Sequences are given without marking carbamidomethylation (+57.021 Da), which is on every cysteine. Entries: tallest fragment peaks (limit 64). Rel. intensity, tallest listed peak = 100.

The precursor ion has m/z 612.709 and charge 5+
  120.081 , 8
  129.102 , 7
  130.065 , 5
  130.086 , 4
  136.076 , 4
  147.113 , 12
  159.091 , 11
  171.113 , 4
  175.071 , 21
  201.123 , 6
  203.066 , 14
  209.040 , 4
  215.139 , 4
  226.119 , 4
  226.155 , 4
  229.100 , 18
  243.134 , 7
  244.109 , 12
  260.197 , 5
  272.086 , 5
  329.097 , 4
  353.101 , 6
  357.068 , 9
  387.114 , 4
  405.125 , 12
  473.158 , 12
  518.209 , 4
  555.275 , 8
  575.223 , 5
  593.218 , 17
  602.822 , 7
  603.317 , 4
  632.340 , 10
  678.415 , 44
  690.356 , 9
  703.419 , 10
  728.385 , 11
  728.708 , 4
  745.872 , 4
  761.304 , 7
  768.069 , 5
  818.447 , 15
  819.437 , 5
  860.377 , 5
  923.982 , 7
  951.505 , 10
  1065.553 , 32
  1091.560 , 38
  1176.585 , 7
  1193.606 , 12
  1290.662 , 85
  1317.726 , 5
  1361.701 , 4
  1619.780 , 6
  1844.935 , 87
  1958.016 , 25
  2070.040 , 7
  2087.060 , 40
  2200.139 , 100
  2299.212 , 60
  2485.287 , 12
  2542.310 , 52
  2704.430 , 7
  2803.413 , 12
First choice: DSSDIGWVLELPKEEAPQNGTDHRLPR, 99%
Modified residues: none; Elemental formula: C132H207N39O45; Theoretical neutral mass: 3058.5108 Da; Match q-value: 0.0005; Precursor neutral mass: 3058.509 Da; Residues whose order the peaks leave open: D1-S2, S3-D4, P12-K13, G20-D22, H23-R27
Fragment ions:
159.091	immonium W
171.113	internal IG
175.071	a2
203.066	b2
215.139	internal LE-CO
226.119	internal PQ
226.155	internal PK
243.134	internal LE
244.109	internal GW
272.086	b3-H2O
387.114	b4-H2O
405.125	b4
518.209	b5
555.275	internal PKEEA
678.415	y5
745.872	y13 2+
761.304	b7
860.377	b8
951.505	y8
1065.553	y9
1091.560	y19-H2O 2+
1176.585	y10-NH3
1193.606	y10
1290.662	y11
1361.701	y12
1619.780	y14
1844.935	y16
1958.016	y17
2070.040	y18-NH3
2087.060	y18
2200.139	y19
2299.212	y20
2485.287	y21
2542.310	y22

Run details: Sample species: Homo sapiens. The sample: strain: HCT116; material: cells; treatment: DSP crosslinking; extract: immunoprecipitation, on-bead tryptic digest. Digestion of the proteins employed trypsin. Measured on Q Exactive Plus. The peak lists were processed by MaxQuant, which moves fragments of known charge to their 1+ m/z.